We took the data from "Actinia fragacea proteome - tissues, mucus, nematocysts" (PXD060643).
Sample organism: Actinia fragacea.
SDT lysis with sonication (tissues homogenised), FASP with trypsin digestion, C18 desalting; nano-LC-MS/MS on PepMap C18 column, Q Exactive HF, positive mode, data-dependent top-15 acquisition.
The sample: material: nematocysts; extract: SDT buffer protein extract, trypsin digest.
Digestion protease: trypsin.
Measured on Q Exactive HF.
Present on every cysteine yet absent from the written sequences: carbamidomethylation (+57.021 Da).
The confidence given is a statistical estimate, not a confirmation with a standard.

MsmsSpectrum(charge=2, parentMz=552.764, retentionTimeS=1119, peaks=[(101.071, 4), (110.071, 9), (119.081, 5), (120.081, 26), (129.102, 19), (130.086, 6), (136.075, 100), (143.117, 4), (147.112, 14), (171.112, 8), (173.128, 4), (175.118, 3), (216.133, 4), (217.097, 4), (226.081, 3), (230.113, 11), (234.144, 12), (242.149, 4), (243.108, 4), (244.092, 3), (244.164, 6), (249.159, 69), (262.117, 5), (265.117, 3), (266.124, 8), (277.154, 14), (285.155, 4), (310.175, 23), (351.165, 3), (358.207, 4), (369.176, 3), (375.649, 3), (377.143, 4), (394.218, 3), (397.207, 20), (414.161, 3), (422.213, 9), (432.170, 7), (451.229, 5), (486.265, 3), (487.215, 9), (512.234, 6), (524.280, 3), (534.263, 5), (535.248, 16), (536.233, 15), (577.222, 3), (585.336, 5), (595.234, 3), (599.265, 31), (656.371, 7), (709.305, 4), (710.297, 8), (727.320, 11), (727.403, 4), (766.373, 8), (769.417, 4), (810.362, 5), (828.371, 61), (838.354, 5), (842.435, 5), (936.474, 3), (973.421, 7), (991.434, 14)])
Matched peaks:
147.112 → y1 +K
234.144 → y2 +S
397.207 → y3 +Y
512.234 → y4 +D
599.265 → y5 +S
727.320 → y6 +Q
828.371 → y7 +T
991.434 → y8 +Y
277.154 → b2 +LY
129.102 → y1-H2O
130.086 → y1-NH3
216.133 → y2-H2O
710.297 → y6-NH3
810.362 → y7-H2O
973.421 → y8-H2O
487.215 → y8-H2O++
249.159 → a2
230.113 → internal TQ
265.117 → internal YT
432.170 → internal TQSD
101.071 → immonium Q
136.075 → immonium Y
Putative IDs: {"LYTQSDYSK": 0.99}
Modified residues: none
Molecular formula: C49H73N11O18
Calculated mass: 1103.5135 Da
Matched intensity: 63%
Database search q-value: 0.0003
Protein match: Cytochrome c oxidase subunit NDUFA4-like (LOC116300047, A0A6P8I9G1)
Location: 62-70
Observed mass: 1103.513 Da
Order taken from the database: none